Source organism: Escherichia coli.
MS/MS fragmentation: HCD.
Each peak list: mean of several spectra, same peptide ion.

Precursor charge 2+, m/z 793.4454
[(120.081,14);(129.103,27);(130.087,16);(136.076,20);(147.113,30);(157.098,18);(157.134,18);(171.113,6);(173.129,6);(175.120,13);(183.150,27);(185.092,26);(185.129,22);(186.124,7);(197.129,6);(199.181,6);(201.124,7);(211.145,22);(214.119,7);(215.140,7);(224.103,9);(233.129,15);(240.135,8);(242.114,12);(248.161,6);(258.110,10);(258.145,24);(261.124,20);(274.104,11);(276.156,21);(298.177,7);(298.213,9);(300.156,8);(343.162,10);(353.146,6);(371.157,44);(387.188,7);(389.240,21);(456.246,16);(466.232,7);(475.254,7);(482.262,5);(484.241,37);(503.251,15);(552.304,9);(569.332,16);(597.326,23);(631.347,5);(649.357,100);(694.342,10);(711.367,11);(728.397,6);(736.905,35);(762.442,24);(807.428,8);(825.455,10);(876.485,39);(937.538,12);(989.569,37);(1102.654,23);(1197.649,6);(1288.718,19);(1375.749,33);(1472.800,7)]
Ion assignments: {"y1-H2O": 129.103, "y1-NH3": 130.087, "immonium Y": 136.076, "y1": 147.113, "PS-CO internal": 157.098, "a2": 183.150, "PS internal": 185.092, "b2": 211.145, "PSG-H2O internal": 224.103, "PY-CO internal": 233.129, "PSG internal": 242.114, "y2-H2O": 258.145, "PY internal": 261.124, "SGE internal": 274.104, "y2": 276.156, "b3": 298.177, "GEL internal": 300.156, "PSGE internal": 371.157, "SGEL internal": 387.188, "y3": 389.240, "a5": 456.246, "b5-H2O": 466.232, "b5": 484.241, "PYLE internal": 503.251, "y4": 552.304, "a6": 569.332, "b6": 597.326, "y5-H2O": 631.347, "y5": 649.357, "y13-NH3++": 728.397, "y13++": 736.905, "y6": 762.442, "b8-NH3": 807.428, "y7": 876.485, "b9": 937.538, "y8": 989.569, "y9": 1102.654, "b11": 1197.649, "y11": 1288.718, "y12": 1375.749, "y13": 1472.800}
Peptide matches: {"IPSGELLNLPYLEK": "99%"}
PTMs: none | Molecular formula: C74H120N16O22 | Bond coverage: 12 of 13 | Order not fixed by the main ion series: G4-E5